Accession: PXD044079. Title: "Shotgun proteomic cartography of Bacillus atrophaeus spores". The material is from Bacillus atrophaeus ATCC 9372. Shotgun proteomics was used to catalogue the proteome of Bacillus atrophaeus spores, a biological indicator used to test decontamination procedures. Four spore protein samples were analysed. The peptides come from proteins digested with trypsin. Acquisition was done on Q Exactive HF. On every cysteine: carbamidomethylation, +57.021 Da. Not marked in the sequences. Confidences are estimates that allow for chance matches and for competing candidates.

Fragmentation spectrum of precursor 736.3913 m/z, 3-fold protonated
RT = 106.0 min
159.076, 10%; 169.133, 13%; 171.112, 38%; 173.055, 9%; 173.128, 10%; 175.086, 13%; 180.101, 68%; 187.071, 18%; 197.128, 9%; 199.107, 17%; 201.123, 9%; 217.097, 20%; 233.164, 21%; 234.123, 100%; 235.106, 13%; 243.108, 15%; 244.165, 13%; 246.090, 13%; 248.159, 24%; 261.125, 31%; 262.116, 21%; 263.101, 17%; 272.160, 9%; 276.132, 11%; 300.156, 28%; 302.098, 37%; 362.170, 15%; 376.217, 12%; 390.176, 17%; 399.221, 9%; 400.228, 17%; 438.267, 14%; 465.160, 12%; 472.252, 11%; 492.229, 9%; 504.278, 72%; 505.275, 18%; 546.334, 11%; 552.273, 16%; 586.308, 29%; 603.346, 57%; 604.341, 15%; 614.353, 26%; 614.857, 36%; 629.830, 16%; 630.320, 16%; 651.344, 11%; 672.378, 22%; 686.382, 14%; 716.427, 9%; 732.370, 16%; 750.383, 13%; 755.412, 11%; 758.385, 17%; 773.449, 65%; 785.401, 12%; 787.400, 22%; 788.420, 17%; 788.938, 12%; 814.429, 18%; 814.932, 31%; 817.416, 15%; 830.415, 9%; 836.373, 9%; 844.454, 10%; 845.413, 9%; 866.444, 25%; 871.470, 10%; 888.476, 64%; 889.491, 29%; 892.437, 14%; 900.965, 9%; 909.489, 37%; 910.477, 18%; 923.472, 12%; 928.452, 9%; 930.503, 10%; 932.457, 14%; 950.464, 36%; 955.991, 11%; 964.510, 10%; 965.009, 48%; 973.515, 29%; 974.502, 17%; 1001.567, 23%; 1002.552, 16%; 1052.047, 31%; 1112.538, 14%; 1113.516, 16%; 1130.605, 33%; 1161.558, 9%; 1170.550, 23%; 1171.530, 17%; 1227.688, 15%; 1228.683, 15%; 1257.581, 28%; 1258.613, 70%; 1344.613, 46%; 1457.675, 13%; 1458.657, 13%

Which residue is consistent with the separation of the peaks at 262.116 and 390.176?
Taking the difference yields 128.060, in agreement with glutamine (Q), residue mass 128.059.

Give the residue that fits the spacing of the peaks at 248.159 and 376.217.
The residue matching the gap of 128.058 is glutamine (Q), residue mass 128.059.

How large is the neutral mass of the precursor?
Mass (neutral) 2206.152 Da, computed as (m/z − 1.00728) × 3.

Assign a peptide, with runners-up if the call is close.
NFQNQFGLKEIDGLVGAQTK
Certainty: high

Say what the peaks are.
a2+ at 234.12; y5+ at 504.28; y3-NH3++ at 180.10; y8+ at 773.45; y9+ at 888.48; y6+ at 603.35; y18-NH3++ at 965.01; y17++ at 909.49; y11+ at 1130.61; y18++ at 973.52; y2+ at 248.16; y10+ at 1001.57; b2+ at 262.12; b3+ at 390.18; y13++ at 686.38; y3+ at 376.22; b11-H2O++ at 651.34; y18-H2O++ at 964.51; int IDGL at 399.22; y17-NH3++ at 900.97; y7+ at 716.43; b7+ at 836.37

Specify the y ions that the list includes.
y2, y3, y5, y6, y7, y8, y9, y10, y11, y13, y17 and y18.

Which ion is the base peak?
m/z 234.123 corresponds to a2+, i.e. the first 2 residues (NF), charge 1+, minus CO.

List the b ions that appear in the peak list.
b2, b3 and b7.

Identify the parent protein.
Spore cortex-lytic enzyme (BATR1942_09345, A0ABM5LYN7), residues 75 to 94.